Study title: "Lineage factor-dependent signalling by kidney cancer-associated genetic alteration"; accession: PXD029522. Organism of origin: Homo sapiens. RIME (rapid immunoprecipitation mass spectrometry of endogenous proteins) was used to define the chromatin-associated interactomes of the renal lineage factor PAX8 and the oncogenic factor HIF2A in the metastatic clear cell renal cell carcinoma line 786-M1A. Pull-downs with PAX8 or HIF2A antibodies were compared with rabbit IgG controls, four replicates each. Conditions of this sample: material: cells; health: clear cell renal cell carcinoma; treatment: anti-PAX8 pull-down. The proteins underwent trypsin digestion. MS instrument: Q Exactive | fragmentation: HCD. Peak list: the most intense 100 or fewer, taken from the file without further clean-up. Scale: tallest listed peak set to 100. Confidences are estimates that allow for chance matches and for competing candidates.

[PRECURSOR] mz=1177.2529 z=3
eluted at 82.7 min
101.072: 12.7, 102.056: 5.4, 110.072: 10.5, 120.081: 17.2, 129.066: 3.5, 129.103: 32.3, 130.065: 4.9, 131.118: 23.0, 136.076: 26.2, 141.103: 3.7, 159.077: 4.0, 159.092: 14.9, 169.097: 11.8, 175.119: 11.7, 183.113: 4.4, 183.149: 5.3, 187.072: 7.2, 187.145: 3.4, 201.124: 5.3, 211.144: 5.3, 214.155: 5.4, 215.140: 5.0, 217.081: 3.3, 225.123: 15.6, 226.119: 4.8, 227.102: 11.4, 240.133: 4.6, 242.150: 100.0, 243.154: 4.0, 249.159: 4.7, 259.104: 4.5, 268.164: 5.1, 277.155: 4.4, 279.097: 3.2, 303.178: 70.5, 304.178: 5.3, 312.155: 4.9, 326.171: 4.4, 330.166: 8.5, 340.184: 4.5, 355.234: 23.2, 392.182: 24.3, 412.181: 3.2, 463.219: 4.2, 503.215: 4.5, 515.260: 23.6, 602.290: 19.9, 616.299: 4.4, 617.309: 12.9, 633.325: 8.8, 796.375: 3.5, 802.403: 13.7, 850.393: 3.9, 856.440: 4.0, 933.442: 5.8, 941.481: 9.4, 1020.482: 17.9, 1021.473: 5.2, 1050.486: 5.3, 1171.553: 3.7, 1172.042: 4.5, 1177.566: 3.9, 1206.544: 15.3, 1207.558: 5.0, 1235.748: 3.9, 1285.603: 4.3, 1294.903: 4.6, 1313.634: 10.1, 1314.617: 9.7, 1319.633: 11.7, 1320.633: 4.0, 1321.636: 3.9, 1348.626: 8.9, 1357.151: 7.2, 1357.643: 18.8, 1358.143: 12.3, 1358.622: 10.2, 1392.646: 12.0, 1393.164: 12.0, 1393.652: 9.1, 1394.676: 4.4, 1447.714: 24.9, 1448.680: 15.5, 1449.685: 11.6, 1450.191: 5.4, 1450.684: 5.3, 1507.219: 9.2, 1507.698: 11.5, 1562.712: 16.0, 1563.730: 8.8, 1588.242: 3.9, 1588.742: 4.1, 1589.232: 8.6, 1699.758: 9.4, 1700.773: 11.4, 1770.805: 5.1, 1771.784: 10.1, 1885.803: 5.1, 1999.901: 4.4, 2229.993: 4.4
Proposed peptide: LQLYDLASGNLLETIDAHDGALWSMSLSPDQR, probability 99%
Mods: none | Molecular formula: C154H241N41O52S | Monoisotopic mass: 3528.7195 Da | Explained intensity: 67% | Cleavages seen: 21 of 31 | From protein: WD repeat-containing protein 3 (WDR3, Q9UNX4) | Species: Homo sapiens | Order taken from the database: L1-Q2, Y4-D5, G9-L11, L12-E13, T14-D16, G20-A21, S26-L27, P29-D30
Ions assigned: Q immonium 101.072, E immonium 102.056, H immonium 110.072, internal GA 129.066, Y immonium 136.076, internal AS 159.077, W immonium 159.092, y1 175.119, internal SL-H2O 183.113, internal DA 187.072, internal TI-CO 187.145, internal SL 201.124, a2 214.155, internal TI 215.140, b2-NH3 225.123, b2 242.150, b2 isotope 243.154, internal LY-CO 249.159, internal SGN 259.104, internal LY 277.155, internal YD 279.097, y2 303.178, y2 isotope 304.178, internal TID-H2O 312.155, internal TID 330.166, b3 355.234, internal LYD 392.182, internal YDLA 463.219, y4 515.260, y5 602.290, b5-NH3 616.299, b5 633.325, y7 802.403, y15(2+) 850.393, y8 933.442, y9 1020.482, y19(2+) 1050.486, y21(2+) 1171.553, y10 1206.544, y10 isotope 1207.558, y24(2+) 1313.634, y11 1319.633, y11 isotope 1320.633, y11 2nd isotope 1321.636, y25-NH3(2+) 1348.626, y25(2+) 1357.151, y25(2+) isotope 1357.643, y25(2+) 2nd isotope 1358.143, y26(2+) 1392.646, y13 1447.714, y14 1562.712, y29(2+) 1588.242, y29(2+) isotope 1588.742, y29(2+) 2nd isotope 1589.232, y15 1699.758, y15 isotope 1700.773, y16 1770.805